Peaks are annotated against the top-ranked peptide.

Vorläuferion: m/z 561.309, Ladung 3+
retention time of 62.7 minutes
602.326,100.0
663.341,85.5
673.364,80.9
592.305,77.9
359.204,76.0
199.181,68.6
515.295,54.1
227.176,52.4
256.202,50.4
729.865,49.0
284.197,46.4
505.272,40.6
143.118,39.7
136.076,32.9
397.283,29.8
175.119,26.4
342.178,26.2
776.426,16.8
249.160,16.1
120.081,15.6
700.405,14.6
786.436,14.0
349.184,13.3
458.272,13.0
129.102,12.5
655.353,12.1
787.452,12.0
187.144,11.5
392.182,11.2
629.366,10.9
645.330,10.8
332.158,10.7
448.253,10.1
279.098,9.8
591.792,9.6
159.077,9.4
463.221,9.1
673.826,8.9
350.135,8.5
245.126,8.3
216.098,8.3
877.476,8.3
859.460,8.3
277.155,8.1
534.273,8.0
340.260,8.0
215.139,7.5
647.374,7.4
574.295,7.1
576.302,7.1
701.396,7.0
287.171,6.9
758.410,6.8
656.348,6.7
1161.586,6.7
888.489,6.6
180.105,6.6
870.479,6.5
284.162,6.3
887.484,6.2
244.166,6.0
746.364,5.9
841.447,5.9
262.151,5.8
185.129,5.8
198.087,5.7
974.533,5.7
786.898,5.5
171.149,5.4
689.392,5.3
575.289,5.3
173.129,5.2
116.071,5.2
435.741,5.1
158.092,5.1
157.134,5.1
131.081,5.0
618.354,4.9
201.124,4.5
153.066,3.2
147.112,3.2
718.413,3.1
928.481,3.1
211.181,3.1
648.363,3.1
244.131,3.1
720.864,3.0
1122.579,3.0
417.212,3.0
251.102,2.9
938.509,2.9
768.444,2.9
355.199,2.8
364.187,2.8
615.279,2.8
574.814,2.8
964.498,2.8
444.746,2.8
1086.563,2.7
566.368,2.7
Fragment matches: 175.119 y1+, 262.151 y2+, 349.184 y3+, 448.253 y4+, 505.272 y5+, 592.305 y6+, 663.341 y7+, 776.426 y8+, 877.476 y9+, 964.498 y10+, 1122.579 y12+, 284.197 b2+, 397.283 b3+, 647.374 b5+, 718.413 b6+, 158.092 y1-NH3+, 245.126 y2-NH3+, 332.158 y3-NH3+, 574.295 y6-H2O+, 645.330 y7-H2O+, 758.410 y8-H2O+, 859.460 y9-H2O+, 629.366 b5-H2O+, 700.405 b6-H2O+, 888.489 b8-H2O+, 143.118 a1+, 256.202 a2+, 198.087 int(ASG-H2O), 216.098 int(ASG), 244.131 int(SGV), 364.187 int(IYS), 136.076 imm. Y
Proposed sequence: (cam)-LLIYSASTLASGVSSR
Estimated confidence: 0.60
Close rivals: none of these (0.40)

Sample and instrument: Organism: Homo sapiens. Conditions of this sample: strain: THP-1; material: nuclear lysate; treatment: anti-QKI5 immunoprecipitation. Enzymatic digestion was performed using trypsin. These are HCD spectra acquired on Q Exactive.